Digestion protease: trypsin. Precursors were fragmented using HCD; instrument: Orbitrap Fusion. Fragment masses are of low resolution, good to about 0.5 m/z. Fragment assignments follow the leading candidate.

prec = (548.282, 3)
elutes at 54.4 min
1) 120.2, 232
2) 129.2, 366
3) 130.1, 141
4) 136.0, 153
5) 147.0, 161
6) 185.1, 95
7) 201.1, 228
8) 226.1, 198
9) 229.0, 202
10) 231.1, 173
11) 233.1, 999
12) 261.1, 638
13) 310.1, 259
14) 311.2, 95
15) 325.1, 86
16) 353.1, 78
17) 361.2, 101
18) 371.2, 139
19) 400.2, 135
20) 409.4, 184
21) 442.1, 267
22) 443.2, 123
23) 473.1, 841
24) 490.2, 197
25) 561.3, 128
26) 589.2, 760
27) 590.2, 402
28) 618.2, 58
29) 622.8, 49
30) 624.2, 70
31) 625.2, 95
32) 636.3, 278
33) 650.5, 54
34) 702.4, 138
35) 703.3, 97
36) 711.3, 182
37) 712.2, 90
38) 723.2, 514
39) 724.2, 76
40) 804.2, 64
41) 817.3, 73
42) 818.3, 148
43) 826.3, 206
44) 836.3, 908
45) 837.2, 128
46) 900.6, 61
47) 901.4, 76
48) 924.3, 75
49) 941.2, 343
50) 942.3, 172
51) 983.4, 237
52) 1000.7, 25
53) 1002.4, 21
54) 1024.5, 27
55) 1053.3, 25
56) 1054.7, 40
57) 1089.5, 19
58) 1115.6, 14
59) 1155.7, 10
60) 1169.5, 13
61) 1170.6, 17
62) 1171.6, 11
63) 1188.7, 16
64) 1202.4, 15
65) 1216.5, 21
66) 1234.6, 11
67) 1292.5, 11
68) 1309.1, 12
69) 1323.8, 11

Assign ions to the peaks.
147.0 is y1 +K, 310.1 is y2 +Y, 624.2 is y5 +NTV, 711.3 is y6 +S, 826.3 is y7 +D, 941.2 is y8 +D, 371.2 is b3 +KEL, 442.1 is b4 +A, 589.2 is b5 +F, 702.4 is b6 +L, 817.3 is b7 +D, 409.4 is b7 2+, 618.2 is b11 2+, 924.3 is y8-NH3, 353.1 is b3-H2O, 400.2 is b7-H2O 2+, 1002.4 is b9-NH3, 1216.5 is b11-H2O, 561.3 is a5, 129.2 is y1-H2O or b2 2+, 136.0 is imm. Y, 712.2 is y6 13C, 942.3 is y8 13C

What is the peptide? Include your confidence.
* KELAFLDDSNTVYK - 99%